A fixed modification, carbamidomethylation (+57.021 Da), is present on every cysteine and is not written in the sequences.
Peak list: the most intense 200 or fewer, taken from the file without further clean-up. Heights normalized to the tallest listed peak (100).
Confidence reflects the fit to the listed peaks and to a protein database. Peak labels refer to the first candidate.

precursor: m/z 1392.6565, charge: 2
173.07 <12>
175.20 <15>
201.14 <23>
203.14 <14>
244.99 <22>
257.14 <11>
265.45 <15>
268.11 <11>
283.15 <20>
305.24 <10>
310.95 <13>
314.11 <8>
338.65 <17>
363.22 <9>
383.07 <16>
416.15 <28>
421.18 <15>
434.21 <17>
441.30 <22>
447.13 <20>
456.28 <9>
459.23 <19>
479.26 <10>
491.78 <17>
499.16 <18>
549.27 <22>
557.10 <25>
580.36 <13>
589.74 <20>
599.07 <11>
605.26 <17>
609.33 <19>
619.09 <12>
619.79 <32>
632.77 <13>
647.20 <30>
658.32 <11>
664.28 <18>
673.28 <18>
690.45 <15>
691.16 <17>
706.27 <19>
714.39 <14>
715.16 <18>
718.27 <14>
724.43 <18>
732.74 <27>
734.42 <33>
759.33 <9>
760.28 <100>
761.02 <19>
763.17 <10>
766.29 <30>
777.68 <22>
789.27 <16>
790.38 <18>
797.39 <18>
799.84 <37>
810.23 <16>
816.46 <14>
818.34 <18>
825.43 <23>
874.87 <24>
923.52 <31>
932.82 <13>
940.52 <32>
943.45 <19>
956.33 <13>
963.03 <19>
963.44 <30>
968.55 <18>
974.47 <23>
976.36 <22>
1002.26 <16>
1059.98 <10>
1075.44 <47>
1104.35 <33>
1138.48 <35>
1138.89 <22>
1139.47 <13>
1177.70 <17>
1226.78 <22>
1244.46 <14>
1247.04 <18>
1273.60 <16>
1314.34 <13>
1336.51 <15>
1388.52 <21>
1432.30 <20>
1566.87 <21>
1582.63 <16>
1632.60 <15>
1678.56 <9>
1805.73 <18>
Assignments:
- 175.20: y1
- 314.11: b3
- 416.15: y4-18
- 434.21: y4
- 459.23: b4-18
- 549.27: y5
- 605.26: b5
- 706.27: b6
- 759.33: b7-18
- 760.28: y7
- 943.45: b9-18
- 1177.70: y11
- 1582.63: y14
- 1805.73: y16-18 or b16-17
Potential peptides:
1) LAEYQTAIAQIQYNNTSDNPDTSAR	90%
PTMs: none; Elemental formula: C117H182N34O45; Explained intensity: 18%; Backbone bonds with an ion: 9 of 24; Organism: Trichodesmium erythraeum; Precursor neutral mass: 2783.298 Da; Order taken from the database: L1-E3, Y4-Q5, A7-I11, Q12-N14, N15-D18, N19-P20, T22-A24

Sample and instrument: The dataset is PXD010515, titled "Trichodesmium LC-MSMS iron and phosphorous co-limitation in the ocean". Source species: Trichodesmium erythraeum IMS101. Sample conditions: strain: IMS101. The proteins were cleaved with trypsin. The spectra were recorded on Orbitrap Fusion. Fragments were measured at unit resolution, so match them within 0.5 m/z.